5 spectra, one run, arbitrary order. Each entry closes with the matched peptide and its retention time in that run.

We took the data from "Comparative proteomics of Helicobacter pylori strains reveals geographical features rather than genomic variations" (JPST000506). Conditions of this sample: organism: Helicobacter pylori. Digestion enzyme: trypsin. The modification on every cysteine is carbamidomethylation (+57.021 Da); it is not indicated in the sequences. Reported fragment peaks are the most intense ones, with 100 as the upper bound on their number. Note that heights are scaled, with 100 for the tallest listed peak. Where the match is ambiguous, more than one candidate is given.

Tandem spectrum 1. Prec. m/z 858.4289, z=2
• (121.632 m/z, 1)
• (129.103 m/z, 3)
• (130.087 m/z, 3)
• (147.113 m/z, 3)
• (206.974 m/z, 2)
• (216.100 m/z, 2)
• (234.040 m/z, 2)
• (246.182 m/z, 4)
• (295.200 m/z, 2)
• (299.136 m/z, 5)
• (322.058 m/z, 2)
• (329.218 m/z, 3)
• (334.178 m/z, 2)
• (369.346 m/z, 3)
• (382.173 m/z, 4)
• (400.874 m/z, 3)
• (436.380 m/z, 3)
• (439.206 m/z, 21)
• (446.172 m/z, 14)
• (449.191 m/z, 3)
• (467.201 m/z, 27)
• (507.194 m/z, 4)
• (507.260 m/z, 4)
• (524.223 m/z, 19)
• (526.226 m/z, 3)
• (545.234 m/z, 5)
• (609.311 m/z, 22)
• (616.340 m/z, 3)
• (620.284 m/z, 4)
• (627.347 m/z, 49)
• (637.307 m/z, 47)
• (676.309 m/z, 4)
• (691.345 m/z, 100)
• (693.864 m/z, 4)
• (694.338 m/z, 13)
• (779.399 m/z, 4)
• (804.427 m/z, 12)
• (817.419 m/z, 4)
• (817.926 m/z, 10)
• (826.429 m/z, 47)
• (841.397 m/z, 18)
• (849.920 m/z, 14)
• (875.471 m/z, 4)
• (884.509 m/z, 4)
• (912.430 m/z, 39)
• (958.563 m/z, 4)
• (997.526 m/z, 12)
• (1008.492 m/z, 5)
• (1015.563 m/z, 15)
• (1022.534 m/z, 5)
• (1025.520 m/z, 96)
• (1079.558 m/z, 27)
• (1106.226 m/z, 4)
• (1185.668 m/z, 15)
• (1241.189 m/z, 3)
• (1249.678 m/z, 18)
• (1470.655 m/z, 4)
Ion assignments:
y1+ 147.11
y2+ 246.18
y4+ 507.26
y6+ 691.35
y7+ 804.43
y8+ 875.47
y9+ 1022.53
y10+ 1079.56
y12+ 1249.68
y13++ 693.86
y15++ 779.40
b3+ 216.10
b5+ 467.20
b6+ 524.22
b7+ 637.31
b8+ 694.34
b9+ 841.40
b10+ 912.43
b11+ 1025.52
y1-H2O+ 129.10
y1-NH3+ 130.09
y3-CH4SO+ 329.22
y6-CH4SO+ 627.35
y10-CH4SO+ 1015.56
y12-CH4SO+ 1185.67
b5-H2O+ 449.19
b6-NH3+ 507.19
b7-NH3+ 620.28
b11-NH3+ 1008.49
a5+ 439.21
a7+ 609.31
a11+ 997.53
precursor-CH4SO++ 826.43
precursor-NH3++ 849.92
int. PSN 299.14
int. PSNM[Oxidation] 446.17
Putative peptide: TGGNHGIGFAIPSNM[Oxidation]VK - 99%
Elution time: 105.0 minutes

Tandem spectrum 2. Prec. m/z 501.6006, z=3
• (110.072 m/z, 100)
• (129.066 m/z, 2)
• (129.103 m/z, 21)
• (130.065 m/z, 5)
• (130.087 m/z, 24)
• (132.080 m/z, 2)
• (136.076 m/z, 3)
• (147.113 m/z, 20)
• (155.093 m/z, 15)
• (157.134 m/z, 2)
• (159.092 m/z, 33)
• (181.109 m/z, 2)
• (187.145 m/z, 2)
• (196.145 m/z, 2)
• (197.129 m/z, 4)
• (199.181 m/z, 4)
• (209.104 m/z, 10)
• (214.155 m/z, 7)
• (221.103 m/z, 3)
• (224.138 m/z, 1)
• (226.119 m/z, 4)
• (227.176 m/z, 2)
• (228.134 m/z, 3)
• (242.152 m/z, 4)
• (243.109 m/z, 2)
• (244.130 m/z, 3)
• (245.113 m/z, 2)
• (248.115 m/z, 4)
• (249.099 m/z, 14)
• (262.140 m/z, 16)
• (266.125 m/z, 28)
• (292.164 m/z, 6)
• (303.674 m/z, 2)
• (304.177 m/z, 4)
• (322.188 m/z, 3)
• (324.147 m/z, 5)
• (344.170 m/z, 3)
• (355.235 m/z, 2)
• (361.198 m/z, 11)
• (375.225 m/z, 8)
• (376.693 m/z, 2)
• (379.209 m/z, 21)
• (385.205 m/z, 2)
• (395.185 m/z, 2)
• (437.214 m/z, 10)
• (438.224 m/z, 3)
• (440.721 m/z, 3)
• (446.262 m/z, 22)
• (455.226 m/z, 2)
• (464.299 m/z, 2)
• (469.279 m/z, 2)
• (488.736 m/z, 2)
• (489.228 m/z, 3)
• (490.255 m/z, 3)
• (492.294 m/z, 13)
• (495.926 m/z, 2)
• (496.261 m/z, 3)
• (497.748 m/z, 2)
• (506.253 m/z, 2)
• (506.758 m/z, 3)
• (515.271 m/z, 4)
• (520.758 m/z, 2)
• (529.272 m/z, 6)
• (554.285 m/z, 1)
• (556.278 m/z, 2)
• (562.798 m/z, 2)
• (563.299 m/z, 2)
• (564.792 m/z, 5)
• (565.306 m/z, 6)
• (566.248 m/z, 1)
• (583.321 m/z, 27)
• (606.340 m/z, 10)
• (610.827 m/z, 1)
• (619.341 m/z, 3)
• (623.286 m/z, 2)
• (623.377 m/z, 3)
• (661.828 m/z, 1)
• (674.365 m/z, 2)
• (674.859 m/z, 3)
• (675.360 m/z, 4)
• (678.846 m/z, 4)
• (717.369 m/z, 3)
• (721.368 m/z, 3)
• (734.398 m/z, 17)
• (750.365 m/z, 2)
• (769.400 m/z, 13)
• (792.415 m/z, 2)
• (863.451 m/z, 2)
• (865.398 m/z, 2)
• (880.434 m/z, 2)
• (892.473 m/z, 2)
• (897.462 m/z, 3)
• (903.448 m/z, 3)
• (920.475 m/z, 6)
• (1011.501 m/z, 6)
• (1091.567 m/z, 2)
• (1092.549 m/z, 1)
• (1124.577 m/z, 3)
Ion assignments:
y1+ 147.11
y2+ 262.14
y3+ 375.23
y4+ 446.26
y5+ 583.32
y5++ 292.16
y6+ 769.40
y6++ 385.21
y7+ 897.46
y8+ 1011.50
y8++ 506.25
y9+ 1124.58
y9++ 562.80
y10++ 619.34
b2+ 266.13
b3+ 379.21
b4+ 492.29
b5+ 606.34
b5++ 303.67
b6+ 734.40
b7+ 920.48
b8++ 529.27
b9++ 564.79
b11++ 678.85
y1-H2O+ 129.10
y1-NH3+ 130.09
y2-H2O+ 244.13
y2-NH3+ 245.11
y5-H2O+ 565.31
y6-NH3++ 376.69
y7-NH3+ 880.43
y7-NH3++ 440.72
y9-NH3++ 554.29
y10-NH3++ 610.83
y11-H2O++ 674.37
y11-NH3++ 674.86
b2-H2O+ 248.12
b2-NH3+ 249.10
b3-H2O+ 361.20
b6-NH3+ 717.37
b7-NH3+ 903.45
b8-NH3++ 520.76
b9-NH3++ 556.28
a4+ 464.30
precursor-NH3+++ 495.93
int. HA-CO 181.11
int. LL-CO 199.18
int. HA 209.10
int. QL-CO 214.16
int. LL 227.18
int. LN 228.13
int. QL 242.15
int. NQ 243.11
int. HAL 322.19
int. WH 324.15
int. QLL 355.24
int. WHA 395.19
int. HALD 437.21
int. QLLN 469.28
int. NQWH 566.25
imm H 110.07
imm W 159.09
precursor-NH3+++ iso1 496.26
y9++ iso1 563.30
y11-NH3++ iso1 675.36
Putative peptide: HQLLNQWHALDK - 99%
Elution time: 85.5 minutes

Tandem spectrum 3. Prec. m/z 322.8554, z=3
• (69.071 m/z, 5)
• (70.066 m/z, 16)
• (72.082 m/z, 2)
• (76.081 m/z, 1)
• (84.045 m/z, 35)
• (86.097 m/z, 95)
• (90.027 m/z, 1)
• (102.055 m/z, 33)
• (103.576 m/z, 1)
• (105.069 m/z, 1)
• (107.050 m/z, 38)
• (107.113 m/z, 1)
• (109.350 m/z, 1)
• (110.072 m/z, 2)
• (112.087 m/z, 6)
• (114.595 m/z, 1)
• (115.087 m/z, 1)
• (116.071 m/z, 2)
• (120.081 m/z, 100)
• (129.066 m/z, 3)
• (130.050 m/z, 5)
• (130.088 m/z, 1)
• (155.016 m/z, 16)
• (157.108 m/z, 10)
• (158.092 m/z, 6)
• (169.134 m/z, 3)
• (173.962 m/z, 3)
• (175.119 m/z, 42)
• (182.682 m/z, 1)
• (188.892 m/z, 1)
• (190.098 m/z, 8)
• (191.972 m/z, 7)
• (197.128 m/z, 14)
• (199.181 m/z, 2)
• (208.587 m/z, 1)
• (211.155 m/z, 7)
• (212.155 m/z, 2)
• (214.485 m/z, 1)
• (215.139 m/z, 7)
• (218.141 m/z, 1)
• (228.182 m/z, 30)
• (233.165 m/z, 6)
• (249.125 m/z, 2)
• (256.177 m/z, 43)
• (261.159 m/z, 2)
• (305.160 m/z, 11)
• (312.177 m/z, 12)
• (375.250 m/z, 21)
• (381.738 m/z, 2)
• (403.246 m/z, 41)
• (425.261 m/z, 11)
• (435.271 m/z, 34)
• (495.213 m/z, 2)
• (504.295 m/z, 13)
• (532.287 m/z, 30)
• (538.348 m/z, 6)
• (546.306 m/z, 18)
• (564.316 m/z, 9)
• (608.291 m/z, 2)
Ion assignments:
y1+ 175.12
y3+ 435.27
y3++ 218.14
y4+ 564.32
b2+ 256.18
b3+ 403.25
b4+ 532.29
y1-H2O+ 157.11
y1-NH3+ 158.09
y2-NH3+ 305.16
y4-H2O+ 546.31
b2-NH3++ 120.08
a2+ 228.18
a3+ 375.25
a4+ 504.30
int. IF-CO 233.17
int. IF 261.16
imm V 72.08
imm E-H2O 84.05
imm L/I 86.10
imm E 102.06
imm R-NH3 112.09
Putative peptide: RVFEIFR - 90%
Elution time: 113.4 minutes

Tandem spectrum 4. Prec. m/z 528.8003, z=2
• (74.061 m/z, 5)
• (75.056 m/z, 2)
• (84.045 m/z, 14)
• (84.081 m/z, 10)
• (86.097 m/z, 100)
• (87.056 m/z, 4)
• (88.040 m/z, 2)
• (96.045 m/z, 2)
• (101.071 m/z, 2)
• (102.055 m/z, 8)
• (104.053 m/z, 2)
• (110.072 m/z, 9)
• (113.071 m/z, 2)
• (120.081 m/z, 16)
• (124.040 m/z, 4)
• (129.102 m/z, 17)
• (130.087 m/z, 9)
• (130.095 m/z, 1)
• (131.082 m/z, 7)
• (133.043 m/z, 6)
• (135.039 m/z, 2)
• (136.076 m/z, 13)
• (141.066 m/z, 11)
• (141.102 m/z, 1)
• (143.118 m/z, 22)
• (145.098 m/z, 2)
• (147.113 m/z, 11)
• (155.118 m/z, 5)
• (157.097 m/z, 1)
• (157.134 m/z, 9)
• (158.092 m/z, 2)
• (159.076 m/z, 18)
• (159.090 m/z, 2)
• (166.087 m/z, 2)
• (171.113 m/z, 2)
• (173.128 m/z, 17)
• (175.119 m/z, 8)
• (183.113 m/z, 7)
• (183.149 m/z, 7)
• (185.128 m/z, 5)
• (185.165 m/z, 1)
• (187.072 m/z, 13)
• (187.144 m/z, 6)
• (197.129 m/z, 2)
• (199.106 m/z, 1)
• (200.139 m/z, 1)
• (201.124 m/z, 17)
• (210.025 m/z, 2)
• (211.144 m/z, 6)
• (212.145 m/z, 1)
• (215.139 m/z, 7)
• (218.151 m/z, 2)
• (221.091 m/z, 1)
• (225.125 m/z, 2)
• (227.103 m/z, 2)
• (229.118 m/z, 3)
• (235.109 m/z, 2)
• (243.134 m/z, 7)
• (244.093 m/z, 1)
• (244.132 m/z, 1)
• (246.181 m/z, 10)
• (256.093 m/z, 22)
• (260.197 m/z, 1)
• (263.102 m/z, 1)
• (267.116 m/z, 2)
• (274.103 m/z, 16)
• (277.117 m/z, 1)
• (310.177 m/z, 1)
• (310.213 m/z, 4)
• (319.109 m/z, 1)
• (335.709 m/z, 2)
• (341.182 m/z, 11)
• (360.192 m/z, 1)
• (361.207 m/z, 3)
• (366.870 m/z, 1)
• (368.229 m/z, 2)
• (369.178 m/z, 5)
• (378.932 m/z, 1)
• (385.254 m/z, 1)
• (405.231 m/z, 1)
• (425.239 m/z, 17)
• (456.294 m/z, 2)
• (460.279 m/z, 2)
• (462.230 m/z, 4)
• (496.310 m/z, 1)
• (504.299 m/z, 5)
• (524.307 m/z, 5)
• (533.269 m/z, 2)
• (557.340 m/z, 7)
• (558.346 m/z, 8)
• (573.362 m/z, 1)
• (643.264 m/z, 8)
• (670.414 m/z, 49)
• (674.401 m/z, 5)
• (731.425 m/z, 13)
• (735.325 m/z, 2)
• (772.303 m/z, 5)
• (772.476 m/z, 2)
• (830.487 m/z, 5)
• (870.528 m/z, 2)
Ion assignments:
y1+ 147.11
y2+ 246.18
y3+ 361.21
y4+ 460.28
y5+ 573.36
y6+ 670.41
y6++ 335.71
y8+ 870.53
b2+ 187.07
b3+ 274.10
y1-H2O+ 129.10
y1-NH3+ 130.09
b3-H2O+ 256.09
b4-H2O+ 369.18
a2+ 159.08
int. PLV 310.21
int. PLVD 425.24
int. PLVDV 524.31
imm E-H2O 84.05
imm K-NH3 84.08
imm L/I 86.10
imm D 88.04
imm E 102.06
Putative peptide: GESIPLVDVK - 99%
Elution time: 115.8 minutes

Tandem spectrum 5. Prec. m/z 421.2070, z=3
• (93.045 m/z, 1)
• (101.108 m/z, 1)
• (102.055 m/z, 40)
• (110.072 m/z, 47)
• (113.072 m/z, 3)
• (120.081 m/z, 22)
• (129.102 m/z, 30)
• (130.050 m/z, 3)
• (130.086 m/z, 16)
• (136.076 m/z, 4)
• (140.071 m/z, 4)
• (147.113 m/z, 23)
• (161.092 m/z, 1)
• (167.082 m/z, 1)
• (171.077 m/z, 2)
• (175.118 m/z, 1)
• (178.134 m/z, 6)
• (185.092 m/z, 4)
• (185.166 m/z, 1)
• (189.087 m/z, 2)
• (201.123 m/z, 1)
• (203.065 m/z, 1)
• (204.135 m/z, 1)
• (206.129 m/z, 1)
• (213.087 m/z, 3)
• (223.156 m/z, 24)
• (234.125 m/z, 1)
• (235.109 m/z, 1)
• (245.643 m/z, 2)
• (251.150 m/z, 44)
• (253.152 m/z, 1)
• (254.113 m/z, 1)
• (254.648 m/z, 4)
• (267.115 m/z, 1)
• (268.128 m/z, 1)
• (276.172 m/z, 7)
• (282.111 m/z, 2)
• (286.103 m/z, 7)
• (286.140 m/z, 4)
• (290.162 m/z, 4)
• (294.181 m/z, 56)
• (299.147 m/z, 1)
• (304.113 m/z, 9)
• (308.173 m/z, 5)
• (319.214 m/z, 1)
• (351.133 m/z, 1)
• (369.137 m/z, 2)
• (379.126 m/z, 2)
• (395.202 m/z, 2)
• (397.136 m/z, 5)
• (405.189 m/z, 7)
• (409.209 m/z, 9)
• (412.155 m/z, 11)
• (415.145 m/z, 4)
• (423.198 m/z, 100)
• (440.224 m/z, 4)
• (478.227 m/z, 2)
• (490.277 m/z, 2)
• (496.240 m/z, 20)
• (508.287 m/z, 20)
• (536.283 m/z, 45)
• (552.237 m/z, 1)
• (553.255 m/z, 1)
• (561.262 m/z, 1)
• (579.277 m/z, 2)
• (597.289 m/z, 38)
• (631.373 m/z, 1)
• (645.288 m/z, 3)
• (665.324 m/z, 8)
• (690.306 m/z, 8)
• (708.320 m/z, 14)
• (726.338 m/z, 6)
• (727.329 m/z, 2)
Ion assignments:
y1+ 147.11
y2+ 294.18
y3+ 409.21
y4+ 496.24
y5+ 597.29
y5++ 299.15
y6+ 726.34
b2+ 251.15
b3+ 308.17
b4+ 423.20
b5+ 536.28
b6+ 665.32
y1-H2O+ 129.10
y1-NH3+ 130.09
y2-H2O+ 276.17
y4-H2O+ 478.23
y5-H2O+ 579.28
y6-H2O+ 708.32
b3-H2O+ 290.16
b4-H2O+ 405.19
a2+ 223.16
a4+ 395.20
a5+ 508.29
int. TS-CO 161.09
int. TS-H2O 171.08
int. TS 189.09
int. SD 203.07
int. TSD-H2O 286.10
int. LGD 286.14
int. TSD 304.11
imm K 101.11
imm E 102.06
imm H 110.07
imm F 120.08
Putative peptide: HLGDIETSDFK - 99%
Elution time: 73.9 minutes